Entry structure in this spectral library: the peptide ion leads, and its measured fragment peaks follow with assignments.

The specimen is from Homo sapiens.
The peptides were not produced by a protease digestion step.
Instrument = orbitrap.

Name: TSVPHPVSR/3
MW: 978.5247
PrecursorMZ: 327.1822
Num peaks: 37
70.065 14 Imm-P
72.082 11 Imm-V
74.061 35 a1
84.045 11
98.061 2
98.985 8
110.072 12 Imm-H
116.071 4
138.067 1
143.082 4
159.113 15 internal SV-CO
161.092 11 a2
166.061 13
169.134 3 internal VP-CO
171.077 2 b2-H2O
174.993 5
175.119 3 y1
187.109 3 internal SV
189.088 6 b2
197.129 3 internal VP
207.125 10 internal PH-CO
217.134 2
229.167 1
235.119 39 internal PH
256.155 1
262.151 2 y2
266.139 3
289.164 2 y5-H2O²⁺
309.183 3
334.188 2 internal VPH
361.219 5 y3
396.230 2 y7²⁺
439.751 1 y8²⁺
441.247 2 y4-NH3
458.274 100 y4
595.330 35 y5
692.384 61 y6
ID confidence: firm, 99%